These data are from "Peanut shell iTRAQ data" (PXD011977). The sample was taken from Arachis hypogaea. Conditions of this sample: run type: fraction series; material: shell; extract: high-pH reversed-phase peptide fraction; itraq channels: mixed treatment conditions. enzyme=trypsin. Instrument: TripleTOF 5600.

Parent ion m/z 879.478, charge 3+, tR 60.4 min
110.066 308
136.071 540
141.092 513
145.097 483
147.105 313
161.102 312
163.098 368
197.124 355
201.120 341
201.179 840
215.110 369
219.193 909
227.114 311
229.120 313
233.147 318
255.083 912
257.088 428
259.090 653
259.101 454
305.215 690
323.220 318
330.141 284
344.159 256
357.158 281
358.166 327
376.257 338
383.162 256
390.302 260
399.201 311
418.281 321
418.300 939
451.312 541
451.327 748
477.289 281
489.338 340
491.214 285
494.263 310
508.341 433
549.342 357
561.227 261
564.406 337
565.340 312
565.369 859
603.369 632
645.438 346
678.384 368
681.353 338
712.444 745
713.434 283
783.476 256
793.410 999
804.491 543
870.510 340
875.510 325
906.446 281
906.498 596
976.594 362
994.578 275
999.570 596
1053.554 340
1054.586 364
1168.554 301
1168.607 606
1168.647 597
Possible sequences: {"[iTRAQ8plex]-IMEDLFDLDQLESAFGGK[iTRAQ8plex]": "99%"}
Mods: an iTRAQ 8-plex tag on the N-terminus and an iTRAQ 8-plex tag on K18; Theoretical neutral mass: 2635.3665 Da; Intensity explained: 31%; Backbone bonds with an ion: 13 of 17; Measured neutral mass: 2635.412 Da
Interpreted peaks:
y1 +K[iTRAQ8plex] 451.312
y2 +G 508.341
y3 +G 565.369
y4 +F 712.444
y5 +A 783.476
y6 +S 870.510
b1 +[iTRAQ8plex]-I 418.300
b2 +M 549.342
b3 +E 678.384
b4 +D 793.410
b5 +L 906.498
b6 +F 1053.554
b7 +D 1168.607
a1 390.302
int. EDL 358.166
tag ion 305.215